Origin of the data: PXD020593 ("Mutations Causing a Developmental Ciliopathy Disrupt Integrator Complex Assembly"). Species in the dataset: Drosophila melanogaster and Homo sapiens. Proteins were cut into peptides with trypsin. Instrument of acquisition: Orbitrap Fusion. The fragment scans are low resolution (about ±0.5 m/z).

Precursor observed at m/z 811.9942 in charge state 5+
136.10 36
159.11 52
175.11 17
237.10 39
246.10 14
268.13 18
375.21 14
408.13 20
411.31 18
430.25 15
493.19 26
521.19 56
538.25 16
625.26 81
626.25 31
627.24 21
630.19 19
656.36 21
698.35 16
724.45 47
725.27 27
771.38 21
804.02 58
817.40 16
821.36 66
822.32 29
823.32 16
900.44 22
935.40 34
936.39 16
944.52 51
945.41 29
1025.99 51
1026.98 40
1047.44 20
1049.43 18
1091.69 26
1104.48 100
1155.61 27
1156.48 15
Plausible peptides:
  VHNILKDDPNHDLSC(+57.02)EYMQLWPTSINNPVSYSLR: 90%
Modifications: carbamidomethylation on C15
Chemical formula: C178H271N49O56S2
Theoretical neutral mass: 4054.9306 Da
Precursor mass error: +1.0 ppm
Bonds covered: 12 of 33
Protein's organism: Drosophila melanogaster
Neutral mass: 4054.935 Da
Stretches of unproven order: V1-H2, N3-E16, W21-I25, P28-V29, S32-L33
Matched peaks: 175.11 = y1, 375.21 = y3, 538.25 = y4, 625.26 = y5, 821.36 = y7, 1049.43 = y9, 817.40 = y14^2, 237.10 = b2, 944.52 = b16^2, 1025.99 = b17^2, 1091.69 = b18^2, 1155.61 = b19^2, 521.19 = y4-17, 724.45 = y6 or y13^2, 935.40 = y8 or b8, 136.10 = imm Y, 159.11 = imm W, 626.25 = y5 isotope, 822.32 = y7 isotope